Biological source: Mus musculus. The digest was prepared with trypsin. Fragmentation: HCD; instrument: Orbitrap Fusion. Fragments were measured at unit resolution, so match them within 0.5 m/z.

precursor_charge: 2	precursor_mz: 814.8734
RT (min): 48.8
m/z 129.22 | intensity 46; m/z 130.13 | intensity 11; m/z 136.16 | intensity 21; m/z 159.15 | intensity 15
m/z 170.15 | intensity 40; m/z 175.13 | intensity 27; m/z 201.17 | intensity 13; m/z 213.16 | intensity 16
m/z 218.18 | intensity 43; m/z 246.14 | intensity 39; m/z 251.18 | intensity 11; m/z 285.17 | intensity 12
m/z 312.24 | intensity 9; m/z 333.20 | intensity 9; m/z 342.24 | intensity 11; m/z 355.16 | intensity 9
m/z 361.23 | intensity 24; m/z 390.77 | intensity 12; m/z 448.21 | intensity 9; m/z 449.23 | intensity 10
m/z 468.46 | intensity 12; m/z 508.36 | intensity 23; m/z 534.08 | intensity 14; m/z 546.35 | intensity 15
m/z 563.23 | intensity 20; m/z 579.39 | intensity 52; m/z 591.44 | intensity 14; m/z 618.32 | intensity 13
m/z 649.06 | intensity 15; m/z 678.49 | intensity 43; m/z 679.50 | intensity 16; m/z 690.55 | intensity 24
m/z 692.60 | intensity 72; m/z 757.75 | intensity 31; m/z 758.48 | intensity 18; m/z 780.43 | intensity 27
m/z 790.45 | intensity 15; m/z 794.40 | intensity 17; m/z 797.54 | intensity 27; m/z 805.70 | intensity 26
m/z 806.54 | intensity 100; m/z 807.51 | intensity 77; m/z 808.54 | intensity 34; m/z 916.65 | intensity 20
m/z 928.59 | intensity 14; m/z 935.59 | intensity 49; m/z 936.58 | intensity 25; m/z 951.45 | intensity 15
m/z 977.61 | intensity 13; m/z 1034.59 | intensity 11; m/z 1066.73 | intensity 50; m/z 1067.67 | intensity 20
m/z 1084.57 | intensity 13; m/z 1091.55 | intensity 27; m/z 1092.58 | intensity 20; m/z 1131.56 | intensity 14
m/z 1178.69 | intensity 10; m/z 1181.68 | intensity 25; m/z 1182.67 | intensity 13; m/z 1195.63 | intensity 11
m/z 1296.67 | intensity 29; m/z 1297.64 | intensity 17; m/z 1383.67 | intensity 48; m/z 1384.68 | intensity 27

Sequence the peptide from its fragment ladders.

Converting the precursor at m/z 814.8734 (2+) to neutral mass gives 1627.732 Da.

With water plus a proton (19.018) as the starting point, the y ladder from the C-terminus reads:
y1 175.13: +156.11 = R
y? 361.23: +186.10 = a gap (could be W, or A + D, or E + G, or S + V, in either order)
y? 508.36: +147.13 = F
y? 579.39: +71.03 = A
y? 678.49: +99.10 = V
y? 807.51: +129.02 = E
y? 935.59: +128.08 = K/Q
y? 1066.73: +131.14 = M
y? 1181.68: +114.95 = D
y? 1296.67: +114.99 = D
y? 1383.67: +87.00 = S
Step from the last y ion to MH+: 245.07 = a gap (could be M + N, in either order)

b series, N-terminal end first, starting from the mass of a proton (1.007):
b2 246.14: +245.13 = a gap (could be M + N, in either order)
b3 333.20: +87.06 = S
b4 448.21: +115.01 = D
b5 563.23: +115.02 = D
b? 951.45: +388.22 = a gap, not read here

Reading, N- to C-terminus: <245.13>SDDM(K/Q)EVAF<186.10>R (unresolved stretches are given as masses).

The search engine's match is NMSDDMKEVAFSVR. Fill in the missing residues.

The gap of 245.13 is NM, calculated 245.083.
The gap of 186.10 is SV, calculated 186.100.
Calculated mass 1627.733 Da; observed 1627.732 Da.

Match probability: 99%
Peak annotations: 175.13 (y1), 218.18 (a2), 246.14 (b2), 333.20 (b3), 361.23 (y3), 448.21 (b4), 468.46 (y8^2+), 508.36 (y4), 534.08 (y9^2+), 546.35 (b5-17), 563.23 (b5), 579.39 (y5), 591.44 (y10^2+), 649.06 (y11^2+), 678.49 (y6), 679.50 (y6 M+1), 692.60 (y12^2+), 757.75 (y13^2+), 790.45 (y7-17), 794.40 (a7), 807.51 (y7), 808.54 (y7 M+1), 935.59 (y8), 936.58 (y8 M+1), 951.45 (b8), 1066.73 (y9), 1067.67 (y9 M+1), 1181.68 (y10), 1182.67 (y10 M+1), 1296.67 (y11), 1297.64 (y11 M+1), 1383.67 (y12), 1384.68 (y12 M+1)